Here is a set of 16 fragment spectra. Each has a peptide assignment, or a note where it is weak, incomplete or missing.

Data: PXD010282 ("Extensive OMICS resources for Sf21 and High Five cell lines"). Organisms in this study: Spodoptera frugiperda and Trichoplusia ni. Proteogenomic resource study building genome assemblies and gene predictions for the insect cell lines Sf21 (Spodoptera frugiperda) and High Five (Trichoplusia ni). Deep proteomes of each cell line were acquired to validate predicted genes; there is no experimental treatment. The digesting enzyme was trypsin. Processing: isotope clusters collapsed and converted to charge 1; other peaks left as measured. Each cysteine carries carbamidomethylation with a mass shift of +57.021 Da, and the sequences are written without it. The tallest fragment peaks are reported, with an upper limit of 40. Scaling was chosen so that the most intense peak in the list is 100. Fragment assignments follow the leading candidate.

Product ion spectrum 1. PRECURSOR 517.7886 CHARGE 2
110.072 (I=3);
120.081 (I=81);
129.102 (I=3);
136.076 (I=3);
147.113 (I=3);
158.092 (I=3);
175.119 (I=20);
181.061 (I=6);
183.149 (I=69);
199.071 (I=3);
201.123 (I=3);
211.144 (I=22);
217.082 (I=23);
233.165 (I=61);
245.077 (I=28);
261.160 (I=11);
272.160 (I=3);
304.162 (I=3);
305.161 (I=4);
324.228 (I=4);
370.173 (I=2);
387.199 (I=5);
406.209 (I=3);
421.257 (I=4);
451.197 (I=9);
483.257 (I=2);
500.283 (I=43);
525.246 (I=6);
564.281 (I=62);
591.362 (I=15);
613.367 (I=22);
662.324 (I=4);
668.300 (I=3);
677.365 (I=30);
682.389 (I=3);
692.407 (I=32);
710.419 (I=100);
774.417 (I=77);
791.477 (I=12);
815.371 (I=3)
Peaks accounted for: y6-CH4SO at 710.42; imm(F) at 120.08; y6 at 774.42; internal-PI-CO at 183.15; y4 at 564.28; a2 at 233.17; y4-CH4SO at 500.28; y5 at 677.37; y5-CH4SO at 613.37; internal-PI at 211.14; y1 at 175.12; b2 at 261.16; y3 at 451.20; y3-CH4SO at 387.20; internal-PIL at 324.23; y2 at 304.16; y1-NH3 at 158.09
Sequence: LFPILM(+15.99)ER (95%)
Calculated monoisotopic mass: 1033.5630 Da
Explained intensity: 78%
Bond coverage: 6 of 7

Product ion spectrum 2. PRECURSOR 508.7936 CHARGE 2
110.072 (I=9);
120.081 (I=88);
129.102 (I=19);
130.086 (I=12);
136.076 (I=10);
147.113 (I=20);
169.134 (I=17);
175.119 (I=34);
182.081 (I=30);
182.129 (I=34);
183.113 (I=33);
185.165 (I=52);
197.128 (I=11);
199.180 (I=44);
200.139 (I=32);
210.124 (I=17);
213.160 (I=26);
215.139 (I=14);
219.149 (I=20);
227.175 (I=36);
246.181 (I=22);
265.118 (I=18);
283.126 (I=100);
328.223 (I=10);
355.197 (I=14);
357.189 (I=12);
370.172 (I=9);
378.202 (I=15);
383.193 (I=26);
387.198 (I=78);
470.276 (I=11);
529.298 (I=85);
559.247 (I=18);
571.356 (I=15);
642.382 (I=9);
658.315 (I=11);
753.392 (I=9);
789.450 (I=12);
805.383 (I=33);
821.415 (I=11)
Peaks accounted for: imm(F) at 120.08; y5 at 529.30; a2 at 200.14; internal-PGEV at 383.19; y2 at 246.18; y1 at 147.11; y1-H2O at 129.10; b2-H2O at 210.12; y1-NH3 at 130.09; y7 at 789.45; b3-H2O at 357.19; b4-H2O at 470.28; y6 at 642.38; b7-H2O at 753.39
Sequence: QVFLPGEVK (95%)
Calculated monoisotopic mass: 1015.5702 Da
Explained intensity: 35%
Bond coverage: 5 of 8

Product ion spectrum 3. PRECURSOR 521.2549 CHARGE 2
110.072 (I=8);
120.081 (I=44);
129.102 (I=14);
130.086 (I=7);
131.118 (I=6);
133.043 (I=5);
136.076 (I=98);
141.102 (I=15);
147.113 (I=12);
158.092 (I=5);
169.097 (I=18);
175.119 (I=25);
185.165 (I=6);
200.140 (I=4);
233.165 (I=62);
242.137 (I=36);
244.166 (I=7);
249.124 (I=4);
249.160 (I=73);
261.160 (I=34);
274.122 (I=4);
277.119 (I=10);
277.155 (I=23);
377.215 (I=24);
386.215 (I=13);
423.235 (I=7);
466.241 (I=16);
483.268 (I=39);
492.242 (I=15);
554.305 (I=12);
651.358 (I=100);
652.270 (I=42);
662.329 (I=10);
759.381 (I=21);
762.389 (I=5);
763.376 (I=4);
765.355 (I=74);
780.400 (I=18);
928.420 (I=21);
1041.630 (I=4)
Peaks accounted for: imm(Y) at 136.08; y6 at 765.36; a2 at 249.16; y5 at 652.27; y1 at 175.12; y3 at 377.22; b2 at 277.16; y7 at 928.42; y4 at 492.24; imm(C(cam)) at 133.04; y1-NH3 at 158.09; internal-LC at 274.12
Sequence: LYLCDTTR (98%)
Calculated monoisotopic mass: 1040.4961 Da
Explained intensity: 43%
Bond coverage: 6 of 7

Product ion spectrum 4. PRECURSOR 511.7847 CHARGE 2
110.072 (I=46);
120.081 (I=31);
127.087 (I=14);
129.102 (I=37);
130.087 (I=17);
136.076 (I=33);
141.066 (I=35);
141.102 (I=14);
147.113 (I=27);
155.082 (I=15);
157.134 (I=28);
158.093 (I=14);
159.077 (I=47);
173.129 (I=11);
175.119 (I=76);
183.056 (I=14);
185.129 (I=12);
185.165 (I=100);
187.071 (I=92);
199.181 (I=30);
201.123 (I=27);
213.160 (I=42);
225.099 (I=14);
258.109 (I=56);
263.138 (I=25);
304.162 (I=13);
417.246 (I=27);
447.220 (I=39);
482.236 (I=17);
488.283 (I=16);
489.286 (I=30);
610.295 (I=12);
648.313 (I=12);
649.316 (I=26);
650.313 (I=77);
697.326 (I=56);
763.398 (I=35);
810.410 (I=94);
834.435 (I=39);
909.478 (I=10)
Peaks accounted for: a2 at 185.17; y7 at 810.41; y1 at 175.12; y6 at 697.33; b2 at 213.16; imm(Y) at 136.08; y4 at 482.24; y1-NH3 at 158.09; y5 at 610.30; y8 at 909.48
Sequence: LVLSQYGSR (98%)
Calculated monoisotopic mass: 1021.5556 Da
Explained intensity: 33%
Bond coverage: 6 of 8
Protein match: Nucleolar protein 9 (LOC118277547, A0A9R0ERY4)
Species: Spodoptera frugiperda

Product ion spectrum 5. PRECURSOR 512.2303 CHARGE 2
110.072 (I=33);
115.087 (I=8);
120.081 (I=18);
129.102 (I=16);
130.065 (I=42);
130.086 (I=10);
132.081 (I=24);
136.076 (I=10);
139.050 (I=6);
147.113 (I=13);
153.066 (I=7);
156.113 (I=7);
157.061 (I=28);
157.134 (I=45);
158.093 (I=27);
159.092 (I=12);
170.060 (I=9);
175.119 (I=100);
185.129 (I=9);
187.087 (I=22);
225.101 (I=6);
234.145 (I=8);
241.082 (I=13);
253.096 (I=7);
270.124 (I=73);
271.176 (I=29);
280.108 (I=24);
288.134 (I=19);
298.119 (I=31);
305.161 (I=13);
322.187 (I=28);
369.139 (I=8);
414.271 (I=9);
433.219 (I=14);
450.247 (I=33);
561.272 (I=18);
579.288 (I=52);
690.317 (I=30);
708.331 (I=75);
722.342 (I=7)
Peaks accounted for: y1 at 175.12; y5 at 708.33; y4 at 579.29; y3 at 450.25; b2-H2O at 298.12; y5-H2O at 690.32; y2 at 322.19; y1-NH3 at 158.09; a2 at 288.13; y4-H2O at 561.27; imm(F) at 120.08; y3-NH3 at 433.22; y2-NH3 at 305.16; imm(W) at 159.09
Sequence: EWEEQFR (95%)
Calculated monoisotopic mass: 1022.4458 Da
Explained intensity: 50%
Bond coverage: 5 of 6

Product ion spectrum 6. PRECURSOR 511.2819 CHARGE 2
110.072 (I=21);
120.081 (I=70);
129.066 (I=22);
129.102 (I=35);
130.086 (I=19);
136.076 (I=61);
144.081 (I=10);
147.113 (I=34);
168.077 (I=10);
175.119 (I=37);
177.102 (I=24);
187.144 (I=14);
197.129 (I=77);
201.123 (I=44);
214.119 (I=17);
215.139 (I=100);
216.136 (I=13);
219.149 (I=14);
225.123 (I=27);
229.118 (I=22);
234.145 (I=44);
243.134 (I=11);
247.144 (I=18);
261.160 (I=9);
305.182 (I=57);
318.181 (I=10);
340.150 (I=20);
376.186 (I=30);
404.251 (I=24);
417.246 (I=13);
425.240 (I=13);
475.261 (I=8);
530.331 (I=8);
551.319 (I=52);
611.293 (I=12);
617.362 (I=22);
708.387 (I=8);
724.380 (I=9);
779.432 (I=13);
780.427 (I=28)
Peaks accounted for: a2 at 215.14; imm(F) at 120.08; y3 at 305.18; y5 at 551.32; y2 at 234.15; internal-ID-CO at 201.12; y1-H2O at 129.10; y1 at 147.11; internal-DIF at 376.19; b2-H2O at 225.12; y4 at 404.25; internal-ID at 229.12; b3-H2O at 340.15; y1-NH3 at 130.09; internal-FV at 247.14; internal-FV-CO at 219.15; y7 at 779.43; y2-H2O at 216.14; b2 at 243.13; internal-FVA at 318.18; internal-IF at 261.16
Sequence: EIDIFVASK (95%)
Calculated monoisotopic mass: 1020.5492 Da
Explained intensity: 62%
Bond coverage: 6 of 8
Protein match: WD repeat-containing protein 74 (LOC118278637, A0A9R0E6D6)
Species: Spodoptera frugiperda

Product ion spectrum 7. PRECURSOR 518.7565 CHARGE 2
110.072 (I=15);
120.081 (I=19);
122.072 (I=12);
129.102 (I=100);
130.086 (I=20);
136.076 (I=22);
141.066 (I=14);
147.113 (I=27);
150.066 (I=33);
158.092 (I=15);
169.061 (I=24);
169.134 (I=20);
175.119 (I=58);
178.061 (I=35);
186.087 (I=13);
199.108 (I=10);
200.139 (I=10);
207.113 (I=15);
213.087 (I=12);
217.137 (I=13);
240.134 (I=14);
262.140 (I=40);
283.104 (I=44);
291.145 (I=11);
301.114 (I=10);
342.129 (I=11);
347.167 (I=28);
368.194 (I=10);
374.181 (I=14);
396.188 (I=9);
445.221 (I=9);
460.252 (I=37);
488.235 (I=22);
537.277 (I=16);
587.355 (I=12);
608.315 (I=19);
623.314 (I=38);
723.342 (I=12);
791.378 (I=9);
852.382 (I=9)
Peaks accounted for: y1 at 175.12; b3-H2O at 283.10; y5 at 623.31; y4 at 460.25; y3 at 347.17; b2-H2O at 169.06; imm(Y) at 136.08; y1-NH3 at 158.09; b3 at 301.11; b4-H2O at 396.19
Sequence: EGNLYIGDR (95%)
Calculated monoisotopic mass: 1035.4985 Da
Explained intensity: 33%
Bond coverage: 5 of 8

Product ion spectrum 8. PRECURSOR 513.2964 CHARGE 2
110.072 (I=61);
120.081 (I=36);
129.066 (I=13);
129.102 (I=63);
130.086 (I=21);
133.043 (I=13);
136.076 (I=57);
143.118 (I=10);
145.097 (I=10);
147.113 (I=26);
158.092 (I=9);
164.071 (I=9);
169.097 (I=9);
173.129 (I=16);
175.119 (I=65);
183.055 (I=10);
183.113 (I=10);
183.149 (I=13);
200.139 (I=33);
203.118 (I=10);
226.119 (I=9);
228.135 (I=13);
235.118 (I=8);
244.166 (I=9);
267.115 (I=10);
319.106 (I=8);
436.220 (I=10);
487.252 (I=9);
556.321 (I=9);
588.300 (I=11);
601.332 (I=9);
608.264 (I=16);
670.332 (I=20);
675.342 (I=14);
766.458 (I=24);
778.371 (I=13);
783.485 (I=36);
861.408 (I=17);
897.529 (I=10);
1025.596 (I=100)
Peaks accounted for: y1 at 175.12; y6 at 783.49; y6-NH3 at 766.46; b2 at 129.07; b5-NH3 at 436.22; y7 at 897.53; y4-NH3 at 556.32; y1-NH3 at 158.09
Sequence: GANPIEIRR (75%); other (25%)

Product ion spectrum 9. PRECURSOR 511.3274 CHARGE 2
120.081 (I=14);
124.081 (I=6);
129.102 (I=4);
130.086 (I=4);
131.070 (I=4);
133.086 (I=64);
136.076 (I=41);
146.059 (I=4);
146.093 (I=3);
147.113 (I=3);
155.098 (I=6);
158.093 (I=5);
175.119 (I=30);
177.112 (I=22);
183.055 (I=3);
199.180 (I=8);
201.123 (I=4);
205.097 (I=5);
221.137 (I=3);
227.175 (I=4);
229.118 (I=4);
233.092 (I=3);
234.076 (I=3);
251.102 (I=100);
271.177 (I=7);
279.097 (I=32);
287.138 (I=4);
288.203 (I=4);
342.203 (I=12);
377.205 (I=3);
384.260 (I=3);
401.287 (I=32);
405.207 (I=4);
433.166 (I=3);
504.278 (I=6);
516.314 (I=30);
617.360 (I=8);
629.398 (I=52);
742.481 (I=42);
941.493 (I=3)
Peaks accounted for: no ion series assigned
Sequence: unassigned

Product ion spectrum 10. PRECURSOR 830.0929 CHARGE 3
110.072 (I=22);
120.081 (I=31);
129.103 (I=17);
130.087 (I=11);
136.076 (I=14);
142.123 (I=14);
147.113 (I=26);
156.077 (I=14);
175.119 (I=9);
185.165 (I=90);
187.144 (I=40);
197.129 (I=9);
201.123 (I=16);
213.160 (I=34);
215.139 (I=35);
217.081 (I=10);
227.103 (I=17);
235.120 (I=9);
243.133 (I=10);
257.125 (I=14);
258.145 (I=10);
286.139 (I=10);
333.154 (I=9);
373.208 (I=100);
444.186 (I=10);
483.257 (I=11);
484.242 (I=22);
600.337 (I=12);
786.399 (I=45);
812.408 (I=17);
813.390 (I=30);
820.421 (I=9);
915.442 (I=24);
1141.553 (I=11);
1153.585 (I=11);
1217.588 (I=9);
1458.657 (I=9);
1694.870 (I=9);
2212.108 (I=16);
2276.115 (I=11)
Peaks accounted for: a2 at 185.17; b2 at 213.16; y1 at 147.11; imm(H) at 110.07; y1-H2O at 129.10; y20-CH4SO at 2212.11; imm(Y) at 136.08; y10-CH4SO at 1153.59; y20 at 2276.12; y1-NH3 at 130.09; internal-STP at 286.14; y7-CH4SO at 820.42; y15-CH4SO at 1694.87; y10 at 1217.59
Sequence: LVTDLSTPHHAVGYIYDQAM(+15.99)LK (45%); VLTSQSSDSIFAM(+15.99)EKKMESLLK (10%); other (45%)

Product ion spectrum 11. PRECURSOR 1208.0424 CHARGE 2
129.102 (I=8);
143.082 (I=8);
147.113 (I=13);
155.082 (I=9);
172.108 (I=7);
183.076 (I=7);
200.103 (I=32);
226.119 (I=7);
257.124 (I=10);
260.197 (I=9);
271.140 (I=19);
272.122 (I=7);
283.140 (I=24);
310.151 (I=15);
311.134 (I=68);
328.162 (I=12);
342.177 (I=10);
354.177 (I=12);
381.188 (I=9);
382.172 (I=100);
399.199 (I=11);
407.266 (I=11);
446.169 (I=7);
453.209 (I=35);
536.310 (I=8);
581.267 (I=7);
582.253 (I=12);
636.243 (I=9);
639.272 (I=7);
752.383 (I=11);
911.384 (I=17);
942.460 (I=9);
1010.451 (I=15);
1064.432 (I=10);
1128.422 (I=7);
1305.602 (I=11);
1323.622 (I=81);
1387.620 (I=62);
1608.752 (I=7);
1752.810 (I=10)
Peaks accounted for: y1 at 147.11; y2 at 260.20; y1-H2O at 129.10
Sequence: QEPADPSSSDM(+15.99)TNGSLQGHAEIK (60%); YFEEVQDTLTESECRFYAK (10%); other (30%)

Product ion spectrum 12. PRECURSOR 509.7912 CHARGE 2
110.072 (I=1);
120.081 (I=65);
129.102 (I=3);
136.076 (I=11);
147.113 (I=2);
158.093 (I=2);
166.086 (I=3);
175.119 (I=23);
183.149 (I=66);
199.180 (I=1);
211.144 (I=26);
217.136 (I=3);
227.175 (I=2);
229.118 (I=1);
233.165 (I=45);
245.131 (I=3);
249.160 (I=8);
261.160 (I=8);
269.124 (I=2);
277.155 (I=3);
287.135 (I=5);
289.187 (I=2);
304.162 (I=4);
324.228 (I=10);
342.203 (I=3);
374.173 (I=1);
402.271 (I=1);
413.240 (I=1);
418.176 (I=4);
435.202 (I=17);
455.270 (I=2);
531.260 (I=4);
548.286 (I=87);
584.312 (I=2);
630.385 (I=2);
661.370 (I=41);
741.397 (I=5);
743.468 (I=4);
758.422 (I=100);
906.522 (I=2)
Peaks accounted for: y6 at 758.42; y4 at 548.29; internal-PI-CO at 183.15; imm(F) at 120.08; a2 at 233.17; y5 at 661.37; internal-PI at 211.14; y1 at 175.12; y3 at 435.20; internal-PIL at 324.23; b2 at 261.16; y2-NH3 at 287.14; y6-NH3 at 741.40; y3-NH3 at 418.18; y4-NH3 at 531.26; y2 at 304.16; internal-FP at 245.13; internal-FP-CO at 217.14; y1-NH3 at 158.09; internal-PILM at 455.27; internal-IL at 227.18; internal-PILME at 584.31; internal-LME at 374.17; internal-IL-CO at 199.18
Sequence: LFPILMER (98%)
Calculated monoisotopic mass: 1017.5681 Da
Explained intensity: 91%
Bond coverage: 6 of 7

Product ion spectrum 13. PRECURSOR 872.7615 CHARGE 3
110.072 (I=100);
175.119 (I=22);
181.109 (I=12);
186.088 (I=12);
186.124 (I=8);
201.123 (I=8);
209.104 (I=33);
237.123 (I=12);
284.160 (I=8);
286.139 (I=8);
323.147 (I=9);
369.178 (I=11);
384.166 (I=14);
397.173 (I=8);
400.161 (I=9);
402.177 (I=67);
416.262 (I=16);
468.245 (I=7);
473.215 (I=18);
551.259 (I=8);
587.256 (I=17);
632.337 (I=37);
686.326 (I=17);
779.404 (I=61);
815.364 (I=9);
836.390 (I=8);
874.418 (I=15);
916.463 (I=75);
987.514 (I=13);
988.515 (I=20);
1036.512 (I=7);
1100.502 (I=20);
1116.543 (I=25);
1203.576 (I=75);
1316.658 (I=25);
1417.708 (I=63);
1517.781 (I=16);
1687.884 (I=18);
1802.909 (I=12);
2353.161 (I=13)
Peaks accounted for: no ion series assigned
Sequence: not identified

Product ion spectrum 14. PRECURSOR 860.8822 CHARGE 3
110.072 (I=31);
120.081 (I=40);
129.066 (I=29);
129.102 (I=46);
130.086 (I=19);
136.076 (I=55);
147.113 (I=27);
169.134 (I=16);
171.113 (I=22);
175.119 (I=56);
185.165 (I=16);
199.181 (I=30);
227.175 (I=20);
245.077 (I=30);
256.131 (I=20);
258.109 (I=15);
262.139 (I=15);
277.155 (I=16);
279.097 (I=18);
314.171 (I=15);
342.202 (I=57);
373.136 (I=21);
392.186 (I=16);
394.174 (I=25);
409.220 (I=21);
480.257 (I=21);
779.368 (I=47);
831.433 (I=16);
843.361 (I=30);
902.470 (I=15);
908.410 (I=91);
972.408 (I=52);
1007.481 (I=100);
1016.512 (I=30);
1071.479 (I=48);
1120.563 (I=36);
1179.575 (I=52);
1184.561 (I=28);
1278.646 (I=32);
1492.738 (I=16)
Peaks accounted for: no ion series assigned
Sequence: none found

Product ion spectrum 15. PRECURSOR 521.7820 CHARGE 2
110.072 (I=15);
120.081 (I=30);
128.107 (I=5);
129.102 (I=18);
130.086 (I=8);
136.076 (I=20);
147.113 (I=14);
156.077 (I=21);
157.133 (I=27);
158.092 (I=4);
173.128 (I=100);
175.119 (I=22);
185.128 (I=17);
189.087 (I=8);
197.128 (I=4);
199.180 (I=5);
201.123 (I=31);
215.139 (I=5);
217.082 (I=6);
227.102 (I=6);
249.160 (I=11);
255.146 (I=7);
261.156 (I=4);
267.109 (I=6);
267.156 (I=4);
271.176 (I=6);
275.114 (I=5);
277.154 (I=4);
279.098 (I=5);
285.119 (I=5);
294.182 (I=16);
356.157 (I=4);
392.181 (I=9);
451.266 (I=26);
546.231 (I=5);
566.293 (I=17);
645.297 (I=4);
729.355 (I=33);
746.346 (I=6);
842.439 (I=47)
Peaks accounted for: no ion series assigned
Sequence: unassigned

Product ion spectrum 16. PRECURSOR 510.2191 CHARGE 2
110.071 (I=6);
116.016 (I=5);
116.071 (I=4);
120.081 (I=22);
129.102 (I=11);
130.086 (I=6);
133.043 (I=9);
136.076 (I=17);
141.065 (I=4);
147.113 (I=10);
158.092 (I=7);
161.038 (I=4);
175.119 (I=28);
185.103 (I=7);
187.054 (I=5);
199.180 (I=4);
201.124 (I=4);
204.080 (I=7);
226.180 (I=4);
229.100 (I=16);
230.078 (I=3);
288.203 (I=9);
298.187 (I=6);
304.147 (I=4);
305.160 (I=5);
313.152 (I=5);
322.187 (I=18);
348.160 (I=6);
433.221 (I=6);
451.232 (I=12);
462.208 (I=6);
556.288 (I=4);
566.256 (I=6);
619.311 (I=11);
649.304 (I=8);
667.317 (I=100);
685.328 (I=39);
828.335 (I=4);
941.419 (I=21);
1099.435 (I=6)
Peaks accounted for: no ion series assigned
Sequence: unassigned